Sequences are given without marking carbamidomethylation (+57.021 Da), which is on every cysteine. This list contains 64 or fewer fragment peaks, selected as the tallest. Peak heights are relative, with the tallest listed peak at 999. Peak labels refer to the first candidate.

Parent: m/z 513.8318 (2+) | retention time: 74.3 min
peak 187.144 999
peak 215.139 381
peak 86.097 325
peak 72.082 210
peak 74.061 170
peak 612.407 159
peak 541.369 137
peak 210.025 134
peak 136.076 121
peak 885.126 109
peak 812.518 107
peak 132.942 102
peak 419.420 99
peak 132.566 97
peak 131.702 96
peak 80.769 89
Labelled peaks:
Imm-V 72.082
a1 74.061
Imm-L/I 86.097
a2 187.144
b2 215.139
y5 541.369
y6 612.407
y8 812.518
Possible peptides:
  TLTVAPVVVK (0.90)
Chemical formula: C48H87N11O13; Calculated mass: 1025.6485 Da; Share of listed intensity explained: 75%; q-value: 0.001; From protein: Vacuolar protein sorting-associated protein 13 VPS13 adaptor binding domain-containing protein (CHLRE_10g441650v5, A0A2K3DAJ8); Position in protein: 209-218; Taxon: Chlamydomonas reinhardtii; Stretches of unproven order: T1-L2, T3-V4, P6-K10

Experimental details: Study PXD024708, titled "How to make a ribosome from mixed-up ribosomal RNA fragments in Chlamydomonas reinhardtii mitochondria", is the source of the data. Species of origin: Chlamydomonas reinhardtii. Protein digestion was performed with trypsin. The measurements were made on Q Exactive.